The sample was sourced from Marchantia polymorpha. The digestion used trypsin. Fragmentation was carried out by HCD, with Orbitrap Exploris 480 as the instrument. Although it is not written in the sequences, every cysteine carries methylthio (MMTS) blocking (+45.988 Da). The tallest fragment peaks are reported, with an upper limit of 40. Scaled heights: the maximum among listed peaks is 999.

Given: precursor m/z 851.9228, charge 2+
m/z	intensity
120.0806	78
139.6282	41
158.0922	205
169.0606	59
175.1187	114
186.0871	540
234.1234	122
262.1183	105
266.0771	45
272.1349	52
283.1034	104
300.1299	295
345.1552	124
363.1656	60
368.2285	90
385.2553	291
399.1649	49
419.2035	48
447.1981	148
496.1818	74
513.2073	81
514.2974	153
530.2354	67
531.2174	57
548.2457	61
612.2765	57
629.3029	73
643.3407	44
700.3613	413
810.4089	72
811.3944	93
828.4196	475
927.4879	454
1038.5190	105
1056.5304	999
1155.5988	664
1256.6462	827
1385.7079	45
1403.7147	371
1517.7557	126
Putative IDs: {"NANFTVEVQGEEPLR": "99%"}
PTMs: none
Precursor error: -0.7 ppm
Explained intensity: 96%
Bond coverage: 12 of 14
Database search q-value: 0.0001
Measured neutral mass: 1701.831 Da
Order taken from the database: N1-A2, P13-L14
Fragment assignments:
120.0806  immonium F
158.0922  a2+
169.0606  b2-NH3+
175.1187  y1+
186.0871  b2+
234.1234  internal NF-CO
262.1183  internal NF
272.1349  a3+
283.1034  b3-NH3+
300.1299  b3+
345.1552  internal NFT-H2O
363.1656  internal NFT
368.2285  y3-NH3+
385.2553  y3+
419.2035  a4+
447.1981  b4+
514.2974  y4+
530.2354  b5-H2O+
531.2174  b5-NH3+
548.2457  b5+
629.3029  b6-H2O+
643.3407  y5+
700.3613  y6+
810.4089  y7-H2O+
811.3944  y7-NH3+
828.4196  y7+
927.4879  y8+
1038.5190  y9-H2O+
1056.5304  y9+
1155.5988  y10+
1256.6462  y11+
1385.7079  y12-H2O+
1403.7147  y12+
1517.7557  y13+